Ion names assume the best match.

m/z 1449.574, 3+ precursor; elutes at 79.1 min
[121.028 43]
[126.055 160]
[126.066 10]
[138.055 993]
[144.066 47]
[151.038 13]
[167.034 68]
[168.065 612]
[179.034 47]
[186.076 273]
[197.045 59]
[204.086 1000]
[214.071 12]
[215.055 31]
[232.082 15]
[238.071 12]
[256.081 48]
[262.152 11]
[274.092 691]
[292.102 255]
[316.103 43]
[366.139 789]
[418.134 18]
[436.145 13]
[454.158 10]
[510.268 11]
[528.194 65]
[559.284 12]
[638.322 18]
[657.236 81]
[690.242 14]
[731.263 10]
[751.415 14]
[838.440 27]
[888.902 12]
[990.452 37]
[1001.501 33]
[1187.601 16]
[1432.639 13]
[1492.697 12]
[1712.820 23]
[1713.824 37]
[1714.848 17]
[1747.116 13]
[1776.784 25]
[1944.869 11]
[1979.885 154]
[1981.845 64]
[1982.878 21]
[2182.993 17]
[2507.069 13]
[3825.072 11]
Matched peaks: 262.152: y2 +SR; 510.268: y4 +FT; 638.322: y5 +Q; 751.415: y6 +L; 838.440: y7 +S; 1001.501: y8 +Y; 1187.601: y10 +SV; 138.055: oxonium HexNAc fragment; 144.066: oxonium HexNAc fragment; 168.065: oxonium HexNAc-2H2O; 186.076: oxonium HexNAc-H2O; 204.086: oxonium HexNAc; 274.092: oxonium NeuAc-H2O; 292.102: oxonium NeuAc; 366.139: oxonium HexHexNAc; 528.194: oxonium Hex2HexNAc; 657.236: oxonium HexHexNAcNeuAc; 888.902: Y0 2+; 990.452: Y1 2+; 1776.784: Y0; 1979.885: Y1; 2182.993: Y2; 2507.069: Y4
Top hit: SEN[+2569.9046]GSDSVYSLQFTSR (highly likely)
Modified residues: an N-glycan of composition HexNAc5Hex6NeuAc2 on N3; Formula: C172H272N28O101; Theoretical neutral mass: 4345.7009 Da; Explained intensity: 86%

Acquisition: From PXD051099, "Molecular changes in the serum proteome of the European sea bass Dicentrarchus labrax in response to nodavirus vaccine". The sample was obtained from Dicentrarchus labrax. The study characterises the serum proteome of European sea bass by shotgun proteomics and compares serum from fish vaccinated against red-spotted grouper nervous necrosis nodavirus (RGNNV) with serum from unvaccinated fish. Experimental condition: material: blood serum. Digestion was done with trypsin. The mass spectrometer was Orbitrap Exploris 480.